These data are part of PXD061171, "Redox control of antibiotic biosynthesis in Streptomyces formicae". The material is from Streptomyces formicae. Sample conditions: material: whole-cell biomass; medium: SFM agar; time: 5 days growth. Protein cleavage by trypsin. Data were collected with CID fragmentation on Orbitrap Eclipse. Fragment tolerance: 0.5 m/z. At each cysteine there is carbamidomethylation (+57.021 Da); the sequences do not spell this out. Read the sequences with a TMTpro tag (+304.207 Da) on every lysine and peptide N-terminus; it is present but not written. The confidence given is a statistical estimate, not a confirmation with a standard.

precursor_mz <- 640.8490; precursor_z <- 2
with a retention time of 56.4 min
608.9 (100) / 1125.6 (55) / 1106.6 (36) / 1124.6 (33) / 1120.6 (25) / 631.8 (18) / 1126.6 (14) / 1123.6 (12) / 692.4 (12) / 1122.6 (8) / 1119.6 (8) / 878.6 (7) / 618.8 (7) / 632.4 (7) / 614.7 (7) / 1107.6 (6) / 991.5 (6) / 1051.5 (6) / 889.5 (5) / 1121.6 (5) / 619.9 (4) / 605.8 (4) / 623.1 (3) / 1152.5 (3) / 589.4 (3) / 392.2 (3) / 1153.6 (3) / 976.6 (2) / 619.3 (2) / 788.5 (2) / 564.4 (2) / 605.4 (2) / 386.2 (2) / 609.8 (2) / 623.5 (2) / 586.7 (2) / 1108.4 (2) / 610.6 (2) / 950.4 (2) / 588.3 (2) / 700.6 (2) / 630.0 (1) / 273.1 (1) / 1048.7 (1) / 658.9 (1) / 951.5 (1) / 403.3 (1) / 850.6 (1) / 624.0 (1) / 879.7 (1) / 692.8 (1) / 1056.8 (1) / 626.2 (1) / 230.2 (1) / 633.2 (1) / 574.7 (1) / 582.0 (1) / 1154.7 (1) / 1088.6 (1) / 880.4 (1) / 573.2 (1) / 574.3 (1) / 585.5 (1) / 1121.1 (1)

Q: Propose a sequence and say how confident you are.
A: STAQWIDR (0.99)

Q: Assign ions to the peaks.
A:
ion	m/z
b7	1106.6
precursor-H2O++	631.8
b4	692.4
b5	878.6
b7 M+1	1107.6
b6	991.5
y7	889.5
y4	589.4
b1	392.2
y6	788.5
b3	564.4
b5 M+1	879.7

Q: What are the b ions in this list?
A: b1, b3, b4, b5, b6 and b7.

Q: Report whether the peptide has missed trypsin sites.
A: It has none.

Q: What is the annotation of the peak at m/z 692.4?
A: m/z: 692.4 | Ion: b4 | Description: the first 4 residues (STAQ), charge 1+